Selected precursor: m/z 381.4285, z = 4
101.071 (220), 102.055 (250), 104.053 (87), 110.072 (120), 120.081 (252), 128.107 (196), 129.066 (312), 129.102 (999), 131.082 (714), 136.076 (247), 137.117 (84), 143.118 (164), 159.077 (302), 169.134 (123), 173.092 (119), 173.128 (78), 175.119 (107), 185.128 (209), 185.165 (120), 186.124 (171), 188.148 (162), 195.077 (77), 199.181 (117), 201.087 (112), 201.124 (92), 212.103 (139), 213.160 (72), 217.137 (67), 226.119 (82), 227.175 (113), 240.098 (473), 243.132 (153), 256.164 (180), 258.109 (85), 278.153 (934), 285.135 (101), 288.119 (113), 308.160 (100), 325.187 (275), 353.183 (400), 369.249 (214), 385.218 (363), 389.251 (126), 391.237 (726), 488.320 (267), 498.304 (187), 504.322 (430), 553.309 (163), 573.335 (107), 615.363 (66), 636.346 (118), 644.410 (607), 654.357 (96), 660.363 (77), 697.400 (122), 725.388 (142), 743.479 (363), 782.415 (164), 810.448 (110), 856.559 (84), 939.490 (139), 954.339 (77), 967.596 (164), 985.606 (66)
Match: FHC(cam)PHC(cam)DTVIAR(+10) (0.60)
Matched peaks: 185.13: y1; 256.16: y2; 369.25: y3; 285.14: b2; 954.34: b7; 110.07: immonium H; 120.08: immonium F

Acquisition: Source organism: Gallus gallus. Sample details: material: mitotic chromosome scaffold; silac mix: SMC2 on versus SMC2 off. The digest was prepared with trypsin. MS instrument: LTQ Orbitrap Velos.